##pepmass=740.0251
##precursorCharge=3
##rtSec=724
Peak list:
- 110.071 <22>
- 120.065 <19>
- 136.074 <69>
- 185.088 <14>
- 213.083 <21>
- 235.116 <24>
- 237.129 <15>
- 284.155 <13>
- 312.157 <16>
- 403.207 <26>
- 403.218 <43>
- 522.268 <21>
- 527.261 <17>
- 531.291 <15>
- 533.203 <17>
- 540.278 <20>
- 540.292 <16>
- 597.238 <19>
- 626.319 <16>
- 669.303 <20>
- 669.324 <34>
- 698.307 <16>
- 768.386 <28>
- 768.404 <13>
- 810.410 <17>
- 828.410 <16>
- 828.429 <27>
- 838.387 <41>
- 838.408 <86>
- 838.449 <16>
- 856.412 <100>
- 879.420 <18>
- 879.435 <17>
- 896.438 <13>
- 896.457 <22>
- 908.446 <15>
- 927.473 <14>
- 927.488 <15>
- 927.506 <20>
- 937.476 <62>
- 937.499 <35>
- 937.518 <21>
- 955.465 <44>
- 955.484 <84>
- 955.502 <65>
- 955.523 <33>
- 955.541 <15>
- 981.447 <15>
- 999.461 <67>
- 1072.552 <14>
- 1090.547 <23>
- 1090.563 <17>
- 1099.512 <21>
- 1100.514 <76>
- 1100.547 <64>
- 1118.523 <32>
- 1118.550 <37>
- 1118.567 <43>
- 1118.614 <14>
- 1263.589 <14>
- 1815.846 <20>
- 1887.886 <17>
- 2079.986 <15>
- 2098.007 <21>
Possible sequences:
#1 ETVPRSGEVYTCQVEHPSVT, firm
Modifications: none; Formula: C94H148N26O34S; Calculated mass: 2217.0372 Da; Explained intensity: 59%; Measured neutral mass: 2217.053 Da; Stretches of unproven order: E1-E8, P17-V19
Fragment ions: 856.412 (b8), 838.408 (b8-H2O), 955.484 (b9), 1100.514 (y10), 136.074 (imm Y), 999.461 (y9), 1100.547 (b10-H2O), 937.476 (b9-H2O), 403.218 (y4), 1118.550 (b10), 669.324 (y6), 768.386 (y7), 828.429 (a8), 235.116 (int(HP)), 1090.547 (a10), 110.071 (imm H), 522.268 (y5-H2O), 213.083 (b2-H2O), 1815.846 (b16), 540.278 (y5), 120.065 (y1), 879.420 (y8-NH3), 527.261 (int(PRSGE)), 312.157 (b3-H2O), 626.319 (int(PRSGEV)), 927.488 (a9), 908.446 (b16²⁺), 981.447 (y9-H2O), 1263.589 (y11), 896.438 (y8)

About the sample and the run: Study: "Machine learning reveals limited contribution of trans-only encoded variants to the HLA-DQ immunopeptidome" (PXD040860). Organism of origin: Homo sapiens. Sample conditions: run type: fraction series; strain: IHW09060; material: HLA-homozygous B lymphoblastoid cells; medium: RPMI with 15% fetal bovine serum and sodium pyruvate; extract: HLA-DQ-bound peptides (SPVL3 antibody affinity eluate); fraction: RP-HPLC fraction 19. The experiment did not involve protease digestion of the sample. MS used: TripleTOF 5600.